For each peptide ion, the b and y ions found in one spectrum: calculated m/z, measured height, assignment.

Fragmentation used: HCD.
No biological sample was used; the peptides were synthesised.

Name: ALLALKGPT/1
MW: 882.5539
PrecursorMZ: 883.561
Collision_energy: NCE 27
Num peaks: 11
185.128 5 b2
217.118 5 y2
298.213 31 b3
369.250 100 b4
402.235 51 y4
482.334 51 b5
515.319 19 y5
586.356 9 y6
610.429 15 b6
667.450 65 b7
699.440 5 y7

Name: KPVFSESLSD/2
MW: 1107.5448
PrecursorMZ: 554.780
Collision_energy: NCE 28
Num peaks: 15
134.045 21 y1
221.077 100 y2
226.155 3 b2
325.223 8 b3
334.161 3 y3
388.203 4 b7(2+)
421.193 2 y4
444.745 3 b8(2+)
472.292 6 b4
488.261 18 b9(2+)
559.324 3 b5
688.366 8 b6
775.398 28 b7
888.483 62 b8
975.515 11 b9

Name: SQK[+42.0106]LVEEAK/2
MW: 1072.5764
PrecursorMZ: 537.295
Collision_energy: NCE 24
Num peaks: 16
147.113 9 y1
216.098 56 b2
218.150 15 y2
347.193 9 y3
386.203 44 b3
429.750 15 y7(2+)
476.235 26 y4
493.779 12 y8(2+)
499.287 16 b4
575.304 38 y5
598.356 8 b5
688.388 58 y6
727.398 3 b6
856.441 5 b7
858.493 100 y7
927.478 3 b8

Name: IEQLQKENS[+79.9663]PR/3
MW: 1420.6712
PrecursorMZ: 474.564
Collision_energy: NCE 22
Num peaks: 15
175.119 2 y1
243.134 46 b2
272.172 45 y2
371.193 13 b3
405.679 9 y6(2+)
439.170 2 y3
469.708 7 y7(2+)
484.277 3 b4
492.261 2 b8(2+)
526.250 37 y8(2+)
553.213 5 y4
590.280 99 y9(2+)
612.335 3 b5
654.801 100 y10(2+)
682.256 3 y5

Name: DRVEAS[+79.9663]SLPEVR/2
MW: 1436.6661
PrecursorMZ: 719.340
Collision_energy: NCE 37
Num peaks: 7
175.119 49 y1
272.135 16 b2
274.187 100 y2
371.204 3 b3
500.283 30 y4
571.283 7 b5
700.399 13 y6

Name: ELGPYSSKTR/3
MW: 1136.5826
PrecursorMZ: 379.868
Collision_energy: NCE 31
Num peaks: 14
175.119 9 y1
202.634 1 y3(2+)
243.134 2 b2
246.150 5 y4(2+)
276.167 15 y2
289.666 16 y5(2+)
371.198 35 y6(2+)
404.262 12 y3
419.725 38 y7(2+)
448.235 55 y8(2+)
491.294 35 y4
578.326 100 y5
741.389 72 y6
895.463 1 y8

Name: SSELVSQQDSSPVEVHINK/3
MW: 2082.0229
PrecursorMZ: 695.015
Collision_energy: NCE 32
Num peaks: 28
147.113 15 y1
175.071 40 b2
261.156 41 y2
304.114 100 b3
374.240 23 y3
417.198 69 b4
468.269 35 y8(2+)
511.299 62 y4
511.785 8 y9(2+)
516.266 19 b5
555.301 3 y10(2+)
603.298 3 b6
610.367 31 y5
676.844 13 y12(2+)
731.357 3 b7
739.410 35 y6
740.873 5 y13(2+)
784.389 42 y14(2+)
833.923 20 y15(2+)
838.478 12 y7
890.465 10 y16(2+)
935.531 98 y8
954.987 2 y17(2+)
974.443 3 b9
1022.563 27 y9
1109.595 29 y10
1224.622 33 y11
1352.680 14 y12

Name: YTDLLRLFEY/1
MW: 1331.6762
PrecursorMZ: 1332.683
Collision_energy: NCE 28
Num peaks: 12
380.145 3 b3
493.229 5 b4
606.313 5 b5
727.377 4 y5
762.414 18 b6
840.461 5 y6
875.499 7 b7
953.545 100 y7
1022.567 5 b8
1068.572 8 y8
1151.609 38 b9
1169.620 30 y9

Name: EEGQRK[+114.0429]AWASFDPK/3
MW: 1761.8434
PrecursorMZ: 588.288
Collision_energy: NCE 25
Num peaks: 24
147.113 4 y1
244.166 100 y2
259.092 5 b2
425.708 3 y7(2+)
457.228 4 b7(2+)
506.261 2 y4
550.268 8 b8(2+)
585.786 8 b9(2+)
593.293 13 y5
600.274 1 b5
629.302 4 b10(2+)
660.346 4 y10(2+)
664.330 19 y6
702.836 1 b11(2+)
724.376 2 y11(2+)
752.886 19 y12(2+)
760.350 38 b12(2+)
808.876 1 b13(2+)
817.408 2 y13(2+)
842.411 1 b6
850.409 14 y7
913.449 5 b7
921.446 2 y8
1099.528 3 b8

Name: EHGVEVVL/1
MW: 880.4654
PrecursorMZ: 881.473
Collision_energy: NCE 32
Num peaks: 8
231.170 5 y2
267.109 61 b2
324.130 66 b3
423.199 50 b4
552.241 75 b5
651.310 100 b6
750.378 42 b7
752.430 5 y7

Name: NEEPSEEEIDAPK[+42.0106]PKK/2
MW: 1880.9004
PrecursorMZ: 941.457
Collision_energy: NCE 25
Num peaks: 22
244.093 23 b2
372.261 13 y3
373.135 22 b3
639.419 11 y5
686.263 2 b6
710.456 22 y6
755.393 100 y13(2+)
815.305 3 b7
819.915 25 y14(2+)
825.483 10 y7
884.436 2 y15(2+)
938.567 6 y8
944.348 3 b8
1057.432 2 b9
1067.609 8 y9
1172.459 7 b10
1196.652 7 y10
1243.496 2 b11
1325.695 6 y11
1412.727 3 y12
1509.780 44 y13
1638.822 2 y14